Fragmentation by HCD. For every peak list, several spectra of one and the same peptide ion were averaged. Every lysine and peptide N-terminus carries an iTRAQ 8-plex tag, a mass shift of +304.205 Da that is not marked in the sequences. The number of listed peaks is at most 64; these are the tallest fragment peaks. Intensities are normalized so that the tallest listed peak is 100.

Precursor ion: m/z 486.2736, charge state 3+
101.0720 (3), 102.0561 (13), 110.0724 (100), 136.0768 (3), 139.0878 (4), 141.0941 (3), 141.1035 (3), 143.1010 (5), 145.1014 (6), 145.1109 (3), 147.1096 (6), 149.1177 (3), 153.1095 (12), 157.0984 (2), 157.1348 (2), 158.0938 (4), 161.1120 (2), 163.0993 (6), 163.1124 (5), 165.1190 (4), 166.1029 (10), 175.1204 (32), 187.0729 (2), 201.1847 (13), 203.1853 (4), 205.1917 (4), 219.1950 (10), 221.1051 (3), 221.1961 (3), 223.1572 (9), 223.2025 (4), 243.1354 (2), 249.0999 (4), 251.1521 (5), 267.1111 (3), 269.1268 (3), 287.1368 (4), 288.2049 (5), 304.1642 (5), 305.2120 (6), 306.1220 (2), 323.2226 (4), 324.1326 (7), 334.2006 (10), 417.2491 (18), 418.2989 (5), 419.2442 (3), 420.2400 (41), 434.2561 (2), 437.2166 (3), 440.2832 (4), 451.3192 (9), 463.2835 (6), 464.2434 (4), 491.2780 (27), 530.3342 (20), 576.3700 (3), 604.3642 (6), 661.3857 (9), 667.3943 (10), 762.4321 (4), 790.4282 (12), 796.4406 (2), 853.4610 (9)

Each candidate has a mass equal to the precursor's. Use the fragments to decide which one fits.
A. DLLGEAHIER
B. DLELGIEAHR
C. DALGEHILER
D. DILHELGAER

Selected: C, DALGEHILER.

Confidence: 99%
Annotated peaks:
imm(H)	110.0724
b(1)	420.2400
y(1)	175.1204
b(2)	491.2780
y(4)	530.3342
y(3)	417.2491
imm(E)	102.0561
b(5)	790.4282
y(5)++	334.2006
y(5)	667.3943
y(7)	853.4610
HI-CO internal	223.1572
b(4)	661.3857
GEH internal	324.1326
a(2)	463.2835
tag ion	305.2120
b(3)	604.3642
HI internal	251.1521
y(2)	304.1642
y(1)-NH3	158.0938
b(6)++	464.2434
EH-H2O internal	249.0999
y(2)-NH3	287.1368
a(5)	762.4321
EH internal	267.1111
LGEH internal	437.2166
a(3)	576.3700
GEH-H2O internal	306.1220
LE internal	243.1354
y(6)	796.4406
GE internal	187.0729